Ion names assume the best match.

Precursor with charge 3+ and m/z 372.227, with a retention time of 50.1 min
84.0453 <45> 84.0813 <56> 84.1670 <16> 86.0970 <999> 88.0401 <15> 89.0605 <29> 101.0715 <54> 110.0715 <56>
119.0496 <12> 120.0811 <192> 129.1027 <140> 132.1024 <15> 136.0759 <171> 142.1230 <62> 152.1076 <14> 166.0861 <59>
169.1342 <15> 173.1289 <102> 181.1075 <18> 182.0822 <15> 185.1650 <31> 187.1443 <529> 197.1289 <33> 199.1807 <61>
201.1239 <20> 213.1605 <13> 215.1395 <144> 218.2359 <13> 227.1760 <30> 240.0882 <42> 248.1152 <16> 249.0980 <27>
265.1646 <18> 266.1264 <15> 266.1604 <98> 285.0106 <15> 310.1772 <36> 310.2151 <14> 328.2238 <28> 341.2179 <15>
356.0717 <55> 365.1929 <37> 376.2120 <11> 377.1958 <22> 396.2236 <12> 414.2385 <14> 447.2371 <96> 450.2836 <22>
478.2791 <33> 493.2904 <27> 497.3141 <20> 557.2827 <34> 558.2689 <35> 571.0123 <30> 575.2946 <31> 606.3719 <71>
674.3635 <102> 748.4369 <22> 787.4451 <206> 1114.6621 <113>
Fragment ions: 84.0453 Q-17 immonium | 84.0813 K-17 immonium | 86.0970 L/I immonium | 101.0715 Q immonium | 110.0715 H immonium | 136.0759 Y immonium | 182.0822 y1 | 185.1650 int(LV-28) | 187.1443 a2 | 197.1289 b2-18 | 199.1807 int(IL-28) | 213.1605 int(LV) | 215.1395 b2 | 227.1760 int(IL) | 266.1264 int(QH) | 266.1604 int(HK) | 310.1772 y2 | 310.2151 b3-18 | 328.2238 b3 | 341.2179 int(LVQ) | 365.1929 int(VQH) | 447.2371 y3 | 478.2791 int(LVQH) | 493.2904 int(VQHK) | 557.2827 y4-18 | 558.2689 y4-17 | 575.2946 y4 | 674.3635 y5 | 787.4451 y6 | 1114.6621 precursor
Proposed peptide: ITILVQHKY
Chance of being right: 0.99
Modified residues: none; Elemental formula: C53H87N13O13; Monoisotopic mass: 1113.6546 Da; Matched intensity: 74%; From protein: Glioma pathogenesis-related protein 1 (GLIPR1, P48060); Measured neutral mass: 1113.659 Da

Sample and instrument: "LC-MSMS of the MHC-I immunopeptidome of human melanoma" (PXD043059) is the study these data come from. Sample source (organism): Homo sapiens. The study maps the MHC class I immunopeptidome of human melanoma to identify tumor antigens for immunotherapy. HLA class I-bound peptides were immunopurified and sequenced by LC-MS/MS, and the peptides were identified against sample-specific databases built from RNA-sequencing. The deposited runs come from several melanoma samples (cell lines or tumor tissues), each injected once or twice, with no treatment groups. The sample: extract: MHC class I immunoprecipitated peptides. Undigested sample; no protease applied. Spectrometer: orbitrap.